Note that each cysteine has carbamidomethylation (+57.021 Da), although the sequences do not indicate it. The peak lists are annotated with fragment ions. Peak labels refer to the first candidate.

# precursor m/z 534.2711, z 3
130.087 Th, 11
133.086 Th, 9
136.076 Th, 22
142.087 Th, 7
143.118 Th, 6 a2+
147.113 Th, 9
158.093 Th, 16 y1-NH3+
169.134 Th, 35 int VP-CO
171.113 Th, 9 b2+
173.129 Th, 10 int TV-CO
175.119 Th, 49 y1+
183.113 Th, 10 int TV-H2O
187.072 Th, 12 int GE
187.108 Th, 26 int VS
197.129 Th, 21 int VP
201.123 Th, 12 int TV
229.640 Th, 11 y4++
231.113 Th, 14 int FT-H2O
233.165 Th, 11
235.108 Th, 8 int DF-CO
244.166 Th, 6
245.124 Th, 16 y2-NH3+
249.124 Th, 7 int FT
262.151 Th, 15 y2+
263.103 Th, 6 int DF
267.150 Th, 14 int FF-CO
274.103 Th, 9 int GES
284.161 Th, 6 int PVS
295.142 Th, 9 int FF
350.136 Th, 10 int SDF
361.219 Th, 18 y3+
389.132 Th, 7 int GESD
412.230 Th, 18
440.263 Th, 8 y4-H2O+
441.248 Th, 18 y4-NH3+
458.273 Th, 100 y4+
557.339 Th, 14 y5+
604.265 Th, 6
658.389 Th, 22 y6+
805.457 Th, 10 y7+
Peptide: IGESDFFFTVPVSR (confident, 99%)
Modifications: none; Chemical formula: C75H109N17O22; Calculated mass: 1599.7933 Da; Error: -1.1 ppm; Share of listed intensity explained: 84%; Cleavages seen: 8 of 13; Taxon: Homo sapiens

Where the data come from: Species of origin: Homo sapiens. Recorded for this sample: material: aqueous humor; method: label-free shotgun LC-MS/MS, Q Exactive. Protein cleavage by trypsin. Fragmentation by HCD.